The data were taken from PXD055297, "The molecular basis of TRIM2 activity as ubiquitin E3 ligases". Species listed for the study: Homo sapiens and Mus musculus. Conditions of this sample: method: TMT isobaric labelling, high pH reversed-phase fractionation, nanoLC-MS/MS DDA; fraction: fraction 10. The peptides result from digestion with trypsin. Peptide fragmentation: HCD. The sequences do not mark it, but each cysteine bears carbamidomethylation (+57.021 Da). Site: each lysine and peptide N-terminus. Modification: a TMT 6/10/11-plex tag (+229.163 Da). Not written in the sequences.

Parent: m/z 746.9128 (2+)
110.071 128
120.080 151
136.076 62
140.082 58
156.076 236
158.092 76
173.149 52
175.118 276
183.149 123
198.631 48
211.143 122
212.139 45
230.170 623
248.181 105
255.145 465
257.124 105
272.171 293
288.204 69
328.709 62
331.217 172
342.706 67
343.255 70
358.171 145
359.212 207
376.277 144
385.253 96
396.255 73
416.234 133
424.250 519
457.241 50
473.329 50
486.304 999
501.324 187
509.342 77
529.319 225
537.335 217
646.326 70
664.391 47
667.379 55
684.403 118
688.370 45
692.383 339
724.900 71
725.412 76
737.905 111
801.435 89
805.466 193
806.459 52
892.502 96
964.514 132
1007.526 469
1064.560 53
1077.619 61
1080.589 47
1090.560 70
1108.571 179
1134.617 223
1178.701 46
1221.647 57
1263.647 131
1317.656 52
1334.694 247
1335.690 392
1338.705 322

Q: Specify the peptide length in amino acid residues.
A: It has 11 residues.

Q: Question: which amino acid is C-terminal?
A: R, arginine.

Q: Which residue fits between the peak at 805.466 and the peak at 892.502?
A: The step is 87.036; serine (S) has residue mass 87.032 and matches it.

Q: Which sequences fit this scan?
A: EGLYLSDTLPR
ID confidence: 99%
Close rivals: none found

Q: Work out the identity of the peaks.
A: 136.076 is imm. Y; 158.092 is y1-NH3; 175.118 is y1; 183.149 is int LP-CO; 211.143 is int LP; 230.170 is cleaved tag; 255.145 is y2-NH3; 272.171 is y2; 331.217 is a1; 359.212 is b1; 385.253 is y3; 416.234 is b2; 486.304 is y4; 501.324 is a3; 529.319 is b3; 664.391 is a4; 688.370 is y6; 692.383 is b4; 737.905 is parent-H2O++; 801.435 is y7; 805.466 is b5; 892.502 is b6; 964.514 is y8; 1007.526 is b7; 1090.560 is b8-H2O; 1108.571 is b8; 1134.617 is y10; 1221.647 is b9

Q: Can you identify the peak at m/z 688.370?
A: The m/z 688.370 peak is y6, meaning the last 6 residues (SDTLPR), charge 1+.